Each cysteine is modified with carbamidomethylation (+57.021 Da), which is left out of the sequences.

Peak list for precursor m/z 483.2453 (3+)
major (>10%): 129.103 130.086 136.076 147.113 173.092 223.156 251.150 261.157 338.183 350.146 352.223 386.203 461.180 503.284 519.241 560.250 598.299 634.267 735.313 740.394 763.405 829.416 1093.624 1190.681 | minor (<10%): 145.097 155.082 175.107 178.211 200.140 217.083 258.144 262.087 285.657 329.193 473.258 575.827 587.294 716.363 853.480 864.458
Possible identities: {"TCAQVATNVVEQK": 0.90}
Mods: only the fixed ones
Formula: C59H102N18O22S
Precursor mass error: +0.3 ppm
Share of listed intensity explained: 18%
Bond coverage: 5 of 12
Observed mass: 1446.714 Da
Labelled peaks: [(503.284, "y4"), (147.113, "y1"), (129.103, "y1-H2O"), (461.180, "b4"), (560.250, "b5"), (386.203, "y3-H2O"), (130.086, "y1-NH3"), (258.144, "y2-NH3"), (262.087, "b2")]

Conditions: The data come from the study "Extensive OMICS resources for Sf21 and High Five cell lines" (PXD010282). The study's record names Spodoptera frugiperda and Trichoplusia ni. Proteolytic enzyme: trypsin. These are deconvoluted peaks, so an ion of higher charge, the precursor included, can appear at its 1+ m/z.